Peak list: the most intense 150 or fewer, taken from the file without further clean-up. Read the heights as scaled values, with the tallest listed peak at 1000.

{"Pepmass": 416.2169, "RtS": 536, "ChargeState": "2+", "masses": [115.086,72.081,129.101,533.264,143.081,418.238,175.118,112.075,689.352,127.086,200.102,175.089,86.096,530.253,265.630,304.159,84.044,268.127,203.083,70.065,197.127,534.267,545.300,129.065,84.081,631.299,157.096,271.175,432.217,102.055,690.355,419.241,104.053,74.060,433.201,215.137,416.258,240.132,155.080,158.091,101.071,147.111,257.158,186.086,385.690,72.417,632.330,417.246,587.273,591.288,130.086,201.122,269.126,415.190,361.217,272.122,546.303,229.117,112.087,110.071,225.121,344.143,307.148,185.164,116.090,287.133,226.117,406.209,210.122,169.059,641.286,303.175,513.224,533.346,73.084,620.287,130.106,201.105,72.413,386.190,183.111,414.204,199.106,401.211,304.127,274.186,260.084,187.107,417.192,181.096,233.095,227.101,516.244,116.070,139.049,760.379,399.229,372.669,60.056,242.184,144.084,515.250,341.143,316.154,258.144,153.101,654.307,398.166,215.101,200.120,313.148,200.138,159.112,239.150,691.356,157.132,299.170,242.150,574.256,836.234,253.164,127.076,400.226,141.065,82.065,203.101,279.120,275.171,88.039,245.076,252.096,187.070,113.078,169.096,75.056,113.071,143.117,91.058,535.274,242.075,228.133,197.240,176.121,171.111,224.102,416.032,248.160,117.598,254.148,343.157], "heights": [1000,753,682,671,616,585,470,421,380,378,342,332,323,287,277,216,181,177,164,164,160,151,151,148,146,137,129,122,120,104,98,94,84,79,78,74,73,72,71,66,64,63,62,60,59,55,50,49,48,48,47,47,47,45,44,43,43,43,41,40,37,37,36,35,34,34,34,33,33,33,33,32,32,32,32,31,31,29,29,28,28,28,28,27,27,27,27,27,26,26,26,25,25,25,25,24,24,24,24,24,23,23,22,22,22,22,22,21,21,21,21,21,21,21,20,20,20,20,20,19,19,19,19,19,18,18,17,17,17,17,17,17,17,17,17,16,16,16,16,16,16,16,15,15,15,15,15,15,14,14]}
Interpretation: AAGVDGSVR
Confidence: high, 99%
Other contenders: nothing close
Modified residues: none | Calculated monoisotopic mass: 830.4246 Da | Share of listed intensity explained: 52% | Bond coverage: 7 of 8 | Organism: Nitrospira moscoviensis | Residues whose order the peaks leave open: none
Ion assignments: y(1) +R = 175.118; y(2) +V = 274.186; y(3) +S = 361.217; y(4) +G = 418.238; y(5) +D = 533.264; y(6) +V = 632.330; y(7) +G = 689.352; b(2) +AA = 143.081; b(3) +G = 200.102; b(4) +V = 299.170; y(1)-17 = 158.091; y(2)-17 = 257.158; y(4)-18 = 400.226; y(4)-17 = 401.211; y(5)-18 = 515.250; a(2) = 115.086; a(4) = 271.175; internal-AG-28 = 101.071; internal-AG = 129.065; internal-GV-28 = 129.101; internal-GV = 157.096; internal-SV-28 = 159.112; internal-SV-18 = 169.096; internal-SV = 187.107; internal-VD = 215.101; internal-AGV = 228.133; internal-DGS-18 = 242.075; internal-DGS = 260.084; internal-GVD = 272.122; internal-AGVD = 343.157; Imm-V = 72.081; Imm-D = 88.039; Imm-R-17 = 112.087; Imm-V isotope = 73.084; a(2) isotope = 116.090; internal-GV-28 isotope = 130.106; b(2) isotope = 144.084; y(1) isotope = 176.121; b(3) isotope = 201.105; y(4) isotope = 419.241; y(5) isotope = 534.267; y(5) 2nd isotope = 535.274; y(7) isotope = 690.355; y(7) 2nd isotope = 691.356

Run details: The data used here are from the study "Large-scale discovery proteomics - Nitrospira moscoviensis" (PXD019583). Species: Nitrospira moscoviensis. Recorded for this sample: run type: fraction series; strain: M-1; genome: NZ_CP011801.1; material: cells; medium: NOB mineral salts medium with nitrite; setting: membrane bioreactor, steady state; extract: soluble protein fraction, high pH reversed-phase fractionated; fraction: high pH fraction 1. Digestion: trypsin. Spectra were acquired on Q Exactive.